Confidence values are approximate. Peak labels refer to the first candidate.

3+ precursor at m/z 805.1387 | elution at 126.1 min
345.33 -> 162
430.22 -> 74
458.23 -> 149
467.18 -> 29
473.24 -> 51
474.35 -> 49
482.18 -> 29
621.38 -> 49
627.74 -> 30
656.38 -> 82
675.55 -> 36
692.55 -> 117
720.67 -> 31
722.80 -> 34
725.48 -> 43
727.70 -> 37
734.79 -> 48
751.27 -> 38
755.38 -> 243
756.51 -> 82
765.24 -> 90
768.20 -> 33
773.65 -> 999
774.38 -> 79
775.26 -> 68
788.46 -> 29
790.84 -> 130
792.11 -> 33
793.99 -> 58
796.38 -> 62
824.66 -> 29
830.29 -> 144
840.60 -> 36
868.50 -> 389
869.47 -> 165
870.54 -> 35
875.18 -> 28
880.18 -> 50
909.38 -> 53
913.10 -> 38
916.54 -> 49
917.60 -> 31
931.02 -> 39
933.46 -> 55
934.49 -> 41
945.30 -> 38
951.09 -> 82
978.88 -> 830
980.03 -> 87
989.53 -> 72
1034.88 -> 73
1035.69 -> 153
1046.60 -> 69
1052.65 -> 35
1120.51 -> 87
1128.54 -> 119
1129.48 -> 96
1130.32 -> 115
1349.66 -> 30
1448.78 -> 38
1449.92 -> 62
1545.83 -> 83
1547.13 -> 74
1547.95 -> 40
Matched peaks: y3 +C[+57.0215]K[+229.1629]R = 692.55; y6 +GAI = 933.46; y7 +I = 1046.60; y11 = 1448.78; y12 +P = 1545.83; y12++ = 773.65; y13++ +L = 830.29; y16++ +PTV = 978.88; b1 +[+229.1629]-D = 345.33; b2 +L = 458.23; b4 +PT = 656.38; b5 +V = 755.38; b6 +L = 868.50; b17++ = 1120.51; y4-NH3 = 788.46; y6-NH3 = 916.54; a2 = 430.22; b5 isotope = 756.51; b6 isotope = 869.47; y6-NH3 isotope = 917.60; y6 isotope = 934.49
Best candidate: [+229.1629]-DLPTVLPPGFTIGAIC[+57.0215]K[+229.1629]R 0.99
Mods: a TMT 6/10/11-plex tag on the N-terminus, carbamidomethylation on C16 and a TMT 6/10/11-plex tag on K17; Elemental formula: C105[13C]8H187N25[15N]2O28S; Precursor error: -1.1 ppm; Explained intensity: 62%; Backbone bonds with an ion: 10 of 17; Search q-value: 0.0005; Protein: Porphobilinogen deaminase (HMBS, P08397); Protein positions: 99-116; Species: Homo sapiens; Measured neutral mass: 2412.394 Da; Order not fixed by the main ion series: P3-T4, P8-T11, G13-I15, C16-K17

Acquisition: The sample originates from Homo sapiens. Digestion was done with trypsin. The peptide ions were fragmented by CID; the mass spectrometer was Orbitrap Fusion Lumos. Fragment tolerance: 0.5 m/z.